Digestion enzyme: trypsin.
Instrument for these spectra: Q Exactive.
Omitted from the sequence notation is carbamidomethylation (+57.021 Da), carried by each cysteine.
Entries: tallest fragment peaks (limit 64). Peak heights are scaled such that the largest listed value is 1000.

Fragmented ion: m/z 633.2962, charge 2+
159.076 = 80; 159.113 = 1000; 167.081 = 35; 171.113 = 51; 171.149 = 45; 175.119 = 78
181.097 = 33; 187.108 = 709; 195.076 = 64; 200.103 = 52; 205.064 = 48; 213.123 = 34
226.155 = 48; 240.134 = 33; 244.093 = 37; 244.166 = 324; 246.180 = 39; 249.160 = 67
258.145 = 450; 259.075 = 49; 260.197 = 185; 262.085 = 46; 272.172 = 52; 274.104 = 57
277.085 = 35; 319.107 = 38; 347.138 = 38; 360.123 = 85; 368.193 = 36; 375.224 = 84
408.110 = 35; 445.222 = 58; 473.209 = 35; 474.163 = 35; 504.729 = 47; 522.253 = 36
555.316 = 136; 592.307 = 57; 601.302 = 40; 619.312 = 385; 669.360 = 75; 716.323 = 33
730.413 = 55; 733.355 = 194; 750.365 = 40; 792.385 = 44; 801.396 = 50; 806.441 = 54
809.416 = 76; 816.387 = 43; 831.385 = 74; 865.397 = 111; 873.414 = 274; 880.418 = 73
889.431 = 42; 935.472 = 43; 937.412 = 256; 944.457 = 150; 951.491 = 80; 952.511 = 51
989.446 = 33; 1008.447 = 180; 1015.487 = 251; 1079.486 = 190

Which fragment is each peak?
y(2) +LK 260.197
y(3) +D 375.224
y(5) +PM[Oxidation] 619.312
y(6) +N 733.355
y(8) +GM[Oxidation] 937.412
y(9) +A 1008.447
y(9)^2 504.729
y(10) +A 1079.486
b(2) +SV 187.108
b(3) +A 258.145
y(5)-CH4SO 555.316
y(5)-H2O 601.302
y(6)-CH4SO 669.360
y(6)-NH3 716.323
y(7)-CH4SO 816.387
y(8)-CH4SO 873.414
y(9)-CH4SO 944.457
y(10)-CH4SO 1015.487
b(3)-H2O 240.134
b(5)-H2O 368.193
a(2) 159.113
int. VA 171.113
int. AAG 200.103
int. GM[Oxidation] 205.064
int. M[Oxidation]N 262.085
int. GM[Oxidation]N 319.107
int. AAGM[Oxidation] 347.138
int. PM[Oxidation]D 360.123
int. PM[Oxidation]DL 473.209
int. NPM[Oxidation]D 474.163

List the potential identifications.
#1 SVAAGM[Oxidation]NPM[Oxidation]DLK (confidence 99%)

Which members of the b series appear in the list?
b2 and b3.

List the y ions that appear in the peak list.
y2, y3, y5, y6, y8, y9 and y10.

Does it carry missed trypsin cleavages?
None present.